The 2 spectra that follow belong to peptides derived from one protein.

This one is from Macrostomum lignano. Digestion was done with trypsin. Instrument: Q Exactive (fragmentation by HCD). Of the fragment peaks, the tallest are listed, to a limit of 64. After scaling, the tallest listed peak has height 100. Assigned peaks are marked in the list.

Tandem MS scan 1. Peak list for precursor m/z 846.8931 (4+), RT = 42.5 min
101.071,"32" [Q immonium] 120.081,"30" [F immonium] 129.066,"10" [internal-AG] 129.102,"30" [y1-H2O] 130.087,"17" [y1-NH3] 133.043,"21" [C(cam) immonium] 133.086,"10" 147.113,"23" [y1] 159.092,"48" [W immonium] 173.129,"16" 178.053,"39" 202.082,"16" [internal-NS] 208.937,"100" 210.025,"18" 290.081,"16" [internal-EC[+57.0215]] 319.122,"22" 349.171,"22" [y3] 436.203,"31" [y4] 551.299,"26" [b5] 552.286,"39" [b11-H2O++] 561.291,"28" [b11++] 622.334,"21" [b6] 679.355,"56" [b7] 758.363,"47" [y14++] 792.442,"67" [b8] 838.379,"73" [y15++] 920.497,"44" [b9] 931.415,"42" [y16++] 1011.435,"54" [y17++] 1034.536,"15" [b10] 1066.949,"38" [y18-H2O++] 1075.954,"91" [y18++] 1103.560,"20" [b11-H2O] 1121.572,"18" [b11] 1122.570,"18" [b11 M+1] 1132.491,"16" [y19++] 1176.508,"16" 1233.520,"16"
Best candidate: KGFAFAGLQNSIEC[+57.0215]WC[+57.0215]GNQFGRYGSLSSDK (0.99)

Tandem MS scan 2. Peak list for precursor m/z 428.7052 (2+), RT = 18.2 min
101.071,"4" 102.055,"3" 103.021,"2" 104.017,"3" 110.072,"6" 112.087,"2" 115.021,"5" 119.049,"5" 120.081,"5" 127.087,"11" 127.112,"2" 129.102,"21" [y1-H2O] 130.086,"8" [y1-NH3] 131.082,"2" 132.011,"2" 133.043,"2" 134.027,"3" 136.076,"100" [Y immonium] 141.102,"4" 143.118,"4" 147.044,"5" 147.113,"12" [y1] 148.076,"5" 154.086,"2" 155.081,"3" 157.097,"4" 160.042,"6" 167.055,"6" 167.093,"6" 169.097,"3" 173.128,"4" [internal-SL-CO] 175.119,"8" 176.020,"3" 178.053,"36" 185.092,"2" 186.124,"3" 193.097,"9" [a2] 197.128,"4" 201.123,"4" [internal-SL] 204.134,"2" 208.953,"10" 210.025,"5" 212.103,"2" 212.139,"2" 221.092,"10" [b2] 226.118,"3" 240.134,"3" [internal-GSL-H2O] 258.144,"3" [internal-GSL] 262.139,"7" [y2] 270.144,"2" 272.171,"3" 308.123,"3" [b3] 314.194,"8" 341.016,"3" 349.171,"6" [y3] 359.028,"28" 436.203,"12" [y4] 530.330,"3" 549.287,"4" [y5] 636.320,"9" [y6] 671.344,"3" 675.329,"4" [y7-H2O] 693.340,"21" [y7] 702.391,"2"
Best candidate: YGSLSSDK (0.99)

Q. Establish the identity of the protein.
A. WSC domain-containing protein (BOX15_Mlig005686g1, A0A267FCL2).

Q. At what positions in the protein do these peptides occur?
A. KGFAFAGLQNSIECWCGNQFGRYGSLSSDK (440-469), YGSLSSDK (462-469).

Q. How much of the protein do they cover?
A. 30 out of 543 residues (6%).